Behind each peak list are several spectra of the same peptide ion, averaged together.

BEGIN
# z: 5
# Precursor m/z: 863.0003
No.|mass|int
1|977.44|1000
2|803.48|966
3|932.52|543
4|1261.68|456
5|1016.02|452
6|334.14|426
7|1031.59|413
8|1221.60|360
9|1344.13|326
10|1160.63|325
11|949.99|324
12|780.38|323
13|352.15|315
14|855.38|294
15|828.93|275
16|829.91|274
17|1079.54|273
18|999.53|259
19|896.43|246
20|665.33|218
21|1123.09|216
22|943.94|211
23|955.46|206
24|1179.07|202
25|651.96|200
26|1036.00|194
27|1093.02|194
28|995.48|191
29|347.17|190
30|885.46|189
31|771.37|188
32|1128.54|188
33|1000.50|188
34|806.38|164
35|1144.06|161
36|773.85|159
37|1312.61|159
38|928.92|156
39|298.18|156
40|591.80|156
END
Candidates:
- FQAAMLAADDDRHITTEIAN[Deamidated]ATPFYYAEDDHQQYLHK (0.90)
PTMs: deamidation on N20; Intensity explained: 23%; Backbone bonds with an ion: 9 of 36; Protein match: Peptide methionine sulfoxide reductase MsrA (msrA, P0A744); Protein's organism: Escherichia coli; Stretches of unproven order: F1-A3, A4-E17, N20-T22, Y26-A27, E28-K37
Fragment assignments: 977.44 [y15^2], 855.38 [y13^2], 943.94 [b17^2], 651.96 [y15^3], 1036.00 [b19^2], 347.17 [b3], 1000.50 [b18^2], 773.85 [y12^2], 1312.61 [y10], 928.92 [y14^2]

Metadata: The biological material was derived from Escherichia coli. The fragments were produced by HCD.